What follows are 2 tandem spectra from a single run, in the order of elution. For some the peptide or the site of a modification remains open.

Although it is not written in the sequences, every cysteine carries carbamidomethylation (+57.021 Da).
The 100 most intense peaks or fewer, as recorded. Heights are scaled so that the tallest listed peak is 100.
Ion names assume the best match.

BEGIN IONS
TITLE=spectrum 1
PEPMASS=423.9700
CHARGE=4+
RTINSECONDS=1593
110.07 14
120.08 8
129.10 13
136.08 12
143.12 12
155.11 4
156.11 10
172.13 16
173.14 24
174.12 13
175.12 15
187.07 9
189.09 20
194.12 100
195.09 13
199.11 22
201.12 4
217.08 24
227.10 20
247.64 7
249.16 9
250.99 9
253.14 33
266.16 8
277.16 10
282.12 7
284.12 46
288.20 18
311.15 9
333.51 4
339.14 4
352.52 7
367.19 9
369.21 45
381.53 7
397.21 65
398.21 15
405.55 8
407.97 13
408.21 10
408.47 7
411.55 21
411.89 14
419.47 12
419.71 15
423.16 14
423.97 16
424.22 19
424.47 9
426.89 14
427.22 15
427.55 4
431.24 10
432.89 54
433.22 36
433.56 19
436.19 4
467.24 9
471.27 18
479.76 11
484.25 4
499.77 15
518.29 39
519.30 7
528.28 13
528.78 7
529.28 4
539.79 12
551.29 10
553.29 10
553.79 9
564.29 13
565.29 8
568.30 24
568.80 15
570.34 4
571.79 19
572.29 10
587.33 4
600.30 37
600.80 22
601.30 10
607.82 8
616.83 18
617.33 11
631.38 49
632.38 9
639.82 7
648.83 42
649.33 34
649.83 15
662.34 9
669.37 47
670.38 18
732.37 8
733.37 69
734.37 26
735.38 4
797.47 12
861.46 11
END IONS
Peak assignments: y1 +R at 175.12; y2 +L at 288.20; y6 at 733.37; y6^2+ at 367.19; y7 +K at 861.46; y7^2+ at 431.24; y8^2+ +H at 499.77; y8^3+ at 333.51; y9^2+ +G at 528.28; y9^3+ at 352.52; y10^2+ +S at 571.79; y10^3+ at 381.53; y11^2+ +G at 600.30; y12^2+ +P at 648.83; y12^3+ at 432.89; b2 +PE at 227.10; b3 +G at 284.12; b4 +I at 397.21; b6 +PG at 551.29; y6-64 at 669.37; y7-64 at 797.47; y10-64^2+ at 539.79; y11-64^2+ at 568.30; y12-64^2+ at 616.83; y12-18^2+ at 639.82; a2 at 199.11; a4 at 369.21; prec-64^4+ at 407.97; prec-18^4+ at 419.47; prec-17^4+ at 419.71; prec^4+ at 423.97; int. SGH at 282.12; int. GSGH at 339.14; int. PGSGH at 436.19; int. PGSGHK at 564.29; imm(H) at 110.07; b4 isotope at 398.21; prec^4+ isotope at 424.22; prec^4+ 2nd isotope at 424.47; y12^3+ isotope at 433.22; y12^3+ 2nd isotope at 433.56; y9^2+ isotope at 528.78; y9^2+ 2nd isotope at 529.28; int. PGSGHK isotope at 565.29; y11-64^2+ isotope at 568.80; y10^2+ isotope at 572.29; y11^2+ isotope at 600.80; y11^2+ 2nd isotope at 601.30; y12-64^2+ isotope at 617.33; y12^2+ isotope at 649.33; y12^2+ 2nd isotope at 649.83; y6-64 isotope at 670.38; y6 isotope at 734.37; y6 2nd isotope at 735.38
Ranked matches: {"PEGIPGSGHKPNSM[Oxidation]LR": "99%"}
Mass error: +5.6 ppm; Taxon: Homo sapiens

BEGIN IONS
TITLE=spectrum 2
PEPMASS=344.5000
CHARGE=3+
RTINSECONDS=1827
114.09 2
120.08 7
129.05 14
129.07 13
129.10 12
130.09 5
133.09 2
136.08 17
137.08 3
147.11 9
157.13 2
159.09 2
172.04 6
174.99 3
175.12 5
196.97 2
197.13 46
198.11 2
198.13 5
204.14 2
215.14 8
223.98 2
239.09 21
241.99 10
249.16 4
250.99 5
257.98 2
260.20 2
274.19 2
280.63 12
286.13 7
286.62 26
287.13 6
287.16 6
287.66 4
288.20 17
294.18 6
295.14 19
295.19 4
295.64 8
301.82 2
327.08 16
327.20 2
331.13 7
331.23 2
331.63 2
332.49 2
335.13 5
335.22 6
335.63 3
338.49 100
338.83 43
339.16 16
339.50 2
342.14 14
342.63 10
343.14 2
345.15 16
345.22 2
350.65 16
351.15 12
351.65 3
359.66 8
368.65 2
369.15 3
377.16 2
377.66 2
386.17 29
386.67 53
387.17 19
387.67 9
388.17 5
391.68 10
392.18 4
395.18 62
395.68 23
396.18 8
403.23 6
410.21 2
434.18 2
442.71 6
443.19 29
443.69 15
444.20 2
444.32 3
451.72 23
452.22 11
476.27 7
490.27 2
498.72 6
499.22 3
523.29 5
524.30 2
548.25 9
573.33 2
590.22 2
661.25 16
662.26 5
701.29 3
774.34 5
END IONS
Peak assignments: y1 +K at 147.11; y2 +F at 294.18; y7^2+ at 451.72; b7^2+ at 443.19; y1-18 at 129.10; y1-17 at 130.09; b7-18^2+ at 434.18; prec-18^3+ at 338.49; imm(F) at 120.08; imm(Y) at 136.08; imm(Y) isotope at 137.08; prec-18^3+ isotope at 338.83; prec-18^3+ 2nd isotope at 339.16; prec-18^3+ 3rd isotope at 339.50; b7^2+ isotope at 443.69; b7^2+ 2nd isotope at 444.20; y7^2+ isotope at 452.22
Ranked matches: {"[Acetyl]-SMAKYDFK": "75%"}

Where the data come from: The sample derives from Homo sapiens. Proteins were subjected to digestion with trypsin. The fragments were produced by HCD.